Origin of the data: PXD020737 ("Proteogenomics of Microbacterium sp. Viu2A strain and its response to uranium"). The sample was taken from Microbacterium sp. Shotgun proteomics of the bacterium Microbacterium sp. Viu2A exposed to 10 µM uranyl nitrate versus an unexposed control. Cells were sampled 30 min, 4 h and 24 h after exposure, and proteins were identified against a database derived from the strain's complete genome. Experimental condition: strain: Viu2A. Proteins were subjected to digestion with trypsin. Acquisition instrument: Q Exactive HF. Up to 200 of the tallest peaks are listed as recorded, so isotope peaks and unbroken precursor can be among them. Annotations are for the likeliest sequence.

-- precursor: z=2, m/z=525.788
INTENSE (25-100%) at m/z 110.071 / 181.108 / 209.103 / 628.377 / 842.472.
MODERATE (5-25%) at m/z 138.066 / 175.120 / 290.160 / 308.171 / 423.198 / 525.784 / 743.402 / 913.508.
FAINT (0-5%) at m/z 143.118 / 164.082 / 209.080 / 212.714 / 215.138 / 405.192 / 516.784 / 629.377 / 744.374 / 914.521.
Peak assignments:
175.120,y1 +R
628.377,y6
743.402,y7 +D
842.472,y8 +V
913.508,y9 +A
209.103,b2 +HA
308.171,b3 +V
423.198,b4 +D
290.160,b3-H2O
405.192,b4-H2O
181.108,a2
516.784,p-H2O++
525.784,p++
110.071,H immonium
629.377,y6 M+1
Leading candidate: HAVDPSVVAR, firm, 99%
Modified residues: none; Formula: C45H75N15O14; Calculated monoisotopic mass: 1049.5618 Da; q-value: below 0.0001; Neutral mass: 1049.561 Da